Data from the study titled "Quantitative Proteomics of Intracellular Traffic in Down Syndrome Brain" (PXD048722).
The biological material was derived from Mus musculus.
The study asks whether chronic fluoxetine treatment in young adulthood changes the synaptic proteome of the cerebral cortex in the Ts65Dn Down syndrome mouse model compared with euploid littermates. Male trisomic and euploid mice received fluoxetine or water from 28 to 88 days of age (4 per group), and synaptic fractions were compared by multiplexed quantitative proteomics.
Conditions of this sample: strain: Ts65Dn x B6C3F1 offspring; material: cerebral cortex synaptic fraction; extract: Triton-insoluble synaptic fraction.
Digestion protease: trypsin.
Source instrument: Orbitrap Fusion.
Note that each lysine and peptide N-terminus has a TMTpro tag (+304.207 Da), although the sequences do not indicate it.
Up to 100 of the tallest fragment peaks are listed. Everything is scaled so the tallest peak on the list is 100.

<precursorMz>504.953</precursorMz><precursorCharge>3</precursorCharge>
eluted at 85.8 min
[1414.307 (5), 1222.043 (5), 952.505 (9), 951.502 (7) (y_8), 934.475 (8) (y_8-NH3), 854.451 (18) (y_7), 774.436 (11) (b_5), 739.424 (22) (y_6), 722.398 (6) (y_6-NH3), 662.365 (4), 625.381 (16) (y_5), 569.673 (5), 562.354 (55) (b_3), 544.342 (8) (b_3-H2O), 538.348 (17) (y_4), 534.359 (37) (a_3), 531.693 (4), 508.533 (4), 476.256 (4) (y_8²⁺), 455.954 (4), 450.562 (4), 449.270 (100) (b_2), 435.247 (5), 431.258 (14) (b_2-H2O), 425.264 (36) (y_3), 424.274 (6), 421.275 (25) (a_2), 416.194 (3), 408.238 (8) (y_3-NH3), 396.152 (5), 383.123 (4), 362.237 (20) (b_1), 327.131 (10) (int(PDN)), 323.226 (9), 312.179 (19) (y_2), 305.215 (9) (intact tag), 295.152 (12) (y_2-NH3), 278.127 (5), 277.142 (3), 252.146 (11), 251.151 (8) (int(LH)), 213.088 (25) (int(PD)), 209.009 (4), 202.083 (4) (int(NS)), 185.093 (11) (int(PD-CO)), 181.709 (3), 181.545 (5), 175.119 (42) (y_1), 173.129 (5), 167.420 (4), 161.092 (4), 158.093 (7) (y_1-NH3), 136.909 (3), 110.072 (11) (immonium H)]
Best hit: GSLPDNSILHR (99%)
Modifications: only the fixed ones; Molecular formula: C59[13C]7H110N18[15N]2O20; Calculated monoisotopic mass: 1511.8381 Da; Bond coverage: 10 of 10; Organism: Mus musculus; Measured neutral mass: 1511.837 Da; Residues the ladder does not order: none